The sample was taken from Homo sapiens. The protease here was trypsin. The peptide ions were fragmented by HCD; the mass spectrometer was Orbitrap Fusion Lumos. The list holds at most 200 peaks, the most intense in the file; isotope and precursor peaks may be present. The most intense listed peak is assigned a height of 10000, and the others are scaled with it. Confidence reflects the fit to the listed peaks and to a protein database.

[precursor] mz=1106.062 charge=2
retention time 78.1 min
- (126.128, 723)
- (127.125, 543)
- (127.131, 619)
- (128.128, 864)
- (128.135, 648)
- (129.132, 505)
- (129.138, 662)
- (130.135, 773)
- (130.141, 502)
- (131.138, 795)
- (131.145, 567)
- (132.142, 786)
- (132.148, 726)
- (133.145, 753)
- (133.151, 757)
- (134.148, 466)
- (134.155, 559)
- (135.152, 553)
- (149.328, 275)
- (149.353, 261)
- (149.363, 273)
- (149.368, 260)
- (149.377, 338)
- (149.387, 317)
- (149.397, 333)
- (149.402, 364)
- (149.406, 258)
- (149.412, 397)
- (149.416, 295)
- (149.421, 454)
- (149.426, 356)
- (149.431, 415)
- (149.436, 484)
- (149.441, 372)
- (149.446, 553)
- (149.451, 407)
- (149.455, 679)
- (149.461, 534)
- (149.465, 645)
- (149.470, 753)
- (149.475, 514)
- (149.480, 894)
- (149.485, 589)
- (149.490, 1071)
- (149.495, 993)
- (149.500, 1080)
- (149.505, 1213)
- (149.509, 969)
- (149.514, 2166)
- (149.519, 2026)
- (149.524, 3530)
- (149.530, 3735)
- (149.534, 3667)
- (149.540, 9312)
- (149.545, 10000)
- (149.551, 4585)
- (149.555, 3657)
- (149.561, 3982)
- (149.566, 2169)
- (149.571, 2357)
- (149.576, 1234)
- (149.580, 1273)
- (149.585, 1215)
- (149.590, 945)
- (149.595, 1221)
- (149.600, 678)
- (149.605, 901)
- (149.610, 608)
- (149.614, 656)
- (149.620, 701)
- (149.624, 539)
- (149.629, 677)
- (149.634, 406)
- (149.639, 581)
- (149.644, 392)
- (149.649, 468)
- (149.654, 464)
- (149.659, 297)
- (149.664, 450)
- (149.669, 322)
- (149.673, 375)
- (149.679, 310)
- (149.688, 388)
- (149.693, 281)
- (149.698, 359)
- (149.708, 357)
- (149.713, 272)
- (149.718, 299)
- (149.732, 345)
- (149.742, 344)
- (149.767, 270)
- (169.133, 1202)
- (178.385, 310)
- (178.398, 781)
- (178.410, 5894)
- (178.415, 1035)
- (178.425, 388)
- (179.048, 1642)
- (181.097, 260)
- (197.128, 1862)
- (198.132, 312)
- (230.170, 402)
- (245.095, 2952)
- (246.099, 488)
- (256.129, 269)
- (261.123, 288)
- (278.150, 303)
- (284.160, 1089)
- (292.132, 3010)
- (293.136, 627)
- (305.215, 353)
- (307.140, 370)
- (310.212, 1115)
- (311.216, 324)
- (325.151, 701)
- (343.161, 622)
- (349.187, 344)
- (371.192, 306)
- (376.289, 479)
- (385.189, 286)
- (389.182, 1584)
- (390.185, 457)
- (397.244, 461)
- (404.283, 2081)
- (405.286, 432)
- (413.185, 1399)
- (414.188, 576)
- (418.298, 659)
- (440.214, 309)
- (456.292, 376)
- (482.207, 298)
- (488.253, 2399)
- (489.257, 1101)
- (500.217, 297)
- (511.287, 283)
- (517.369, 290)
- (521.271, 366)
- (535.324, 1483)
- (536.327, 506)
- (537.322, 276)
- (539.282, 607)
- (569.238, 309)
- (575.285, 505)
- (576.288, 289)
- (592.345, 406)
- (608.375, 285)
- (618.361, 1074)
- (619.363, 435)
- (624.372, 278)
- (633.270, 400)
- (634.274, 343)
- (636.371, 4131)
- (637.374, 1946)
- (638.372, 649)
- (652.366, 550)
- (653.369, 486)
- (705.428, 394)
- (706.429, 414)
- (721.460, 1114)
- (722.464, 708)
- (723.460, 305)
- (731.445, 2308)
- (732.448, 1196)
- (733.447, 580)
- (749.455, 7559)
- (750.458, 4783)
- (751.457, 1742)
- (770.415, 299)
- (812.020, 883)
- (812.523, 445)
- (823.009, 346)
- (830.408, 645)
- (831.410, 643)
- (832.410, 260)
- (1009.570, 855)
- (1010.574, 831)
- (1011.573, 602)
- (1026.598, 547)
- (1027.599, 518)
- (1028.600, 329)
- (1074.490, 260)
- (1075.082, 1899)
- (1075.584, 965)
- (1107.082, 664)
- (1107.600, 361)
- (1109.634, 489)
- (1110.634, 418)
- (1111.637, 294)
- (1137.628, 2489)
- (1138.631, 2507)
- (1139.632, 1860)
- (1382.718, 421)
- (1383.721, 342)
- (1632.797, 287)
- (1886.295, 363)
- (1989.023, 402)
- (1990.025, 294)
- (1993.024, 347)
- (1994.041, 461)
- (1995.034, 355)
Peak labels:
ion	m/z
tag reporter	126.128
tag reporter	127.125
tag reporter	127.131
tag reporter	128.128
tag reporter	128.135
tag reporter	129.132
tag reporter	129.138
tag reporter	130.135
tag reporter	130.141
tag reporter	131.138
tag reporter	131.145
tag reporter	132.142
tag reporter	132.148
tag reporter	133.145
tag reporter	133.151
tag reporter	134.148
tag reporter	134.155
tag reporter	135.152
y1	179.048
PAS internal	256.129
SPV internal	284.160
y2	292.132
y2 isotope	293.136
cleaved tag	305.215
PVI internal	310.212
PVI internal isotope	311.216
PASS internal	343.161
SSPV internal	371.192
a1	376.289
PYQ internal	389.182
PYQ internal isotope	390.185
SPVI internal	397.244
b1	404.283
b1 isotope	405.286
PM[Oxidation]PA internal	413.185
PM[Oxidation]PA internal isotope	414.188
PASSP internal	440.214
y4	488.253
y4 isotope	489.257
PM[Oxidation]PAS internal	500.217
b2	535.324
b2 isotope	536.327
PASSPV internal	539.282
y5	575.285
y5 isotope	576.288
a3	608.375
b3-H2O	618.361
b3-H2O isotope	619.363
PYQPM[Oxidation] internal	633.270
b3	636.371
b3 isotope	637.374
b3 2nd isotope	638.372
a4	721.460
a4 isotope	722.464
b4-H2O	731.445
b4-H2O isotope	732.448
b4-H2O 2nd isotope	733.447
b4	749.455
b4 isotope	750.458
b4 2nd isotope	751.457
y8	830.408
y8 isotope	831.410
y8 2nd isotope	832.410
b6	1009.570
b6 isotope	1010.574
b6 2nd isotope	1011.573
y10	1074.490
a7	1109.634
a7 isotope	1110.634
a7 2nd isotope	1111.637
b7	1137.628
b7 isotope	1138.631
b7 2nd isotope	1139.632
Leading candidate: [TMTpro]-VMTIPYQPM[Oxidation]PASSPVIC[Carbamidomethyl]
Confidence: 0.95
Close rivals: none
Modified residues: a TMTpro tag on the N-terminus, oxidation on M9 and carbamidomethylation on C17
Molecular formula: C92[13C]7H160N20[15N]2O28S3
Share of listed intensity explained: 39%
Bonds covered: 11 of 16
Species: Homo sapiens
Neutral mass: 2210.109 Da
Residues whose order the peaks leave open: P5-Y6, P8-M9, P10-S12, P14-V15